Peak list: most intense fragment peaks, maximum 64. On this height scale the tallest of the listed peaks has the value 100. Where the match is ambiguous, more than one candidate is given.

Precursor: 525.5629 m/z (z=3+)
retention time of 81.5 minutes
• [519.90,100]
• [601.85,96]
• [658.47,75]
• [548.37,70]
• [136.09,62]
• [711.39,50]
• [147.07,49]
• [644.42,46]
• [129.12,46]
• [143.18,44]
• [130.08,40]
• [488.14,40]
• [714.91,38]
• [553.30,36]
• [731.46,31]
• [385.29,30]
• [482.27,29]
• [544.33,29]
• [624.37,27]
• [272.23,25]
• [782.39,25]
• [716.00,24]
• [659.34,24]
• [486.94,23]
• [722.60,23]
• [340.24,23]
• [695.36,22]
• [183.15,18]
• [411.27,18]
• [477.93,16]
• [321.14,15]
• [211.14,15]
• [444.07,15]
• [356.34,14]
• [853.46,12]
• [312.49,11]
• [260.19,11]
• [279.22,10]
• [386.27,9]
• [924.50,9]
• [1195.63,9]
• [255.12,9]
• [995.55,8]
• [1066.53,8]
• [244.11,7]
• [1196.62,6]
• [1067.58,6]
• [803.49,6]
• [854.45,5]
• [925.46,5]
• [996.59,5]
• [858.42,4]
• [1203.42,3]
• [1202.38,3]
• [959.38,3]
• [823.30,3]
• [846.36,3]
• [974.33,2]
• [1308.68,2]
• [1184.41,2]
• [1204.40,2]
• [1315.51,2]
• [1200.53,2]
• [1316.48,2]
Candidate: RC(triox)CQDGM(ox)TKLPMK [0.80]; or RCC(triox)QDGM(ox)TKLPMK [0.10]
The doubt is over which residue is modified.
Measured neutral mass: 1573.667 Da
Peaks accounted for under the best match: a1+ or y1-H2O+ at 129.12 | y1+ at 147.07 | y2-H2O+ at 260.19 | b6++ at 356.34 | b3+ at 411.27 | y4+ at 488.14 | precursor-H2O+++ at 519.90 | b9++ at 544.33 | b6+ at 711.39 | b12++ at 714.91 | y7-H2O+ at 846.36 | b7+ at 858.42 | b8+ at 959.38 | b10+ at 1200.53

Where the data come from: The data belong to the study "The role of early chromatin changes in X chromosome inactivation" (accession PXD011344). Source species: Mus musculus. Experimental condition: strain: TX1072 female embryonic stem cell line or derived clone; material: embryonic stem cell nuclear extract; extract: anti-FLAG immunoprecipitation, on-bead digest. For digestion, trypsin was used. Fragment spectra were generated by HCD and measured on Orbitrap Fusion. Fragment m/z values are accurate only to about 0.5.